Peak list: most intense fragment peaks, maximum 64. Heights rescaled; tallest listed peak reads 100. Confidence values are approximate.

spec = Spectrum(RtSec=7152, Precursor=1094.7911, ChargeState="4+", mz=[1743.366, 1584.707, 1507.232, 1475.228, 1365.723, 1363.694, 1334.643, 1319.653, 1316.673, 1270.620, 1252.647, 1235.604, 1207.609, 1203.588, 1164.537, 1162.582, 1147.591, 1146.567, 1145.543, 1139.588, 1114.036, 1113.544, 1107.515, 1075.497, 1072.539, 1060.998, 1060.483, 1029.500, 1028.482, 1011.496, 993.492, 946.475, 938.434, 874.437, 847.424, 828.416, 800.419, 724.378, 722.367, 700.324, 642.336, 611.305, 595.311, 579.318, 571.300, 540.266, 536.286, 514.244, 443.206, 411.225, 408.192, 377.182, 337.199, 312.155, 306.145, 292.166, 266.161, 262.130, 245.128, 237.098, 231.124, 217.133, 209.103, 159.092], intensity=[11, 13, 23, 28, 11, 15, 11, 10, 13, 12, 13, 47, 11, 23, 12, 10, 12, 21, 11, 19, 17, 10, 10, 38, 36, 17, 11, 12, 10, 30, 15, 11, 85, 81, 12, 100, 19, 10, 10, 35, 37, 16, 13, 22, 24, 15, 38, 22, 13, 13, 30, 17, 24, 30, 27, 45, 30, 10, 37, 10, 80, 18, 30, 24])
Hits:
1) KHAAYAWPFYKPVDVEALGLHDYC[+57.0215]DIIKHPM[+15.9949]DMSTIK (50%)
2) KHAAYAWPFYKPVDVEALGLHDYC[+57.0215]DIIKHPMDM[+15.9949]STIK (40%)
Localization is not certain.
Marked peaks (top candidate): y5 579.318, y8 938.434, y9 1075.497, y10 1203.588, y11 1316.673, y17++ 1060.483, y19++ 1145.543, y26++ 1507.232, b2 266.161, b3 337.199, b5 571.300, b6 642.336, b7 828.416, b9 1072.539, b10 1235.604, b11 1363.694, y8-CH4SO 874.437, y9-CH4SO 1011.496, y10-CH4SO 1139.588, y17-CH4SO++ 1028.482, y19-CH4SO++ 1113.544, y26-CH4SO++ 1475.228, b12-NH3++ 722.367, a7 800.419, a10 1207.609, int AAY 306.145, int PVD 312.155, int AAYA 377.182, int PFY 408.192, int PVDV 411.225, int HAAY 443.206, int PFYK 536.286, int PVDVE 540.266, int PVDVEA 611.305, W immonium 159.092, y19-CH4SO++ iso1 1114.036

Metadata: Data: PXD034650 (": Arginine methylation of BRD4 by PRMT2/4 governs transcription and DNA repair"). Sample origin: Homo sapiens. Sample details: strain: HEK293T; material: Myc-BRD4 immunoprecipitate gel band; genotype: overexpression of Myc-BRD4. Cleaved with trypsin. MS2 spectra: HCD, acquired on Orbitrap Fusion Lumos.